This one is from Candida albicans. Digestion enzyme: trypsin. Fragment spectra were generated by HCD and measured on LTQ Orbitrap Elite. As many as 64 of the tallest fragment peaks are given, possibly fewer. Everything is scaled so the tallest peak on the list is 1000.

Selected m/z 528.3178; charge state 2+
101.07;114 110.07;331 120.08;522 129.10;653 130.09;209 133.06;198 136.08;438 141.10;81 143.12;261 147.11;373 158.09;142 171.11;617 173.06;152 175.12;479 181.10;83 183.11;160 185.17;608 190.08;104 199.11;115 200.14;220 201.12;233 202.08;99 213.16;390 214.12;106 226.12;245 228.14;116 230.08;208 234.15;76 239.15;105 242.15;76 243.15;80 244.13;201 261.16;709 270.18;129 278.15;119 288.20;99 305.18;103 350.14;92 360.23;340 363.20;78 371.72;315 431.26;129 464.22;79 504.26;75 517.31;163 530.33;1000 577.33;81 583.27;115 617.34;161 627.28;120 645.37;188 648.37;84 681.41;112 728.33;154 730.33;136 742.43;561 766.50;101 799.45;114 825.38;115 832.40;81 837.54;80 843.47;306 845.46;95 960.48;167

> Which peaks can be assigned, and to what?
m/z 185.17: a2
m/z 742.43: y6
m/z 175.12: y1
m/z 213.16: b2
m/z 371.72: y6^2
m/z 843.47: y7
m/z 645.37: y5
m/z 517.31: y4
m/z 158.09: y1-17
m/z 101.07: imm Q
m/z 363.20: y6-17^2

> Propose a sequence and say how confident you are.
LVTPQTLQR (confident, 99%)

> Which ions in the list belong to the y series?
y1, y4, y5, y6 and y7.

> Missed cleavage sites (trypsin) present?
None were missed.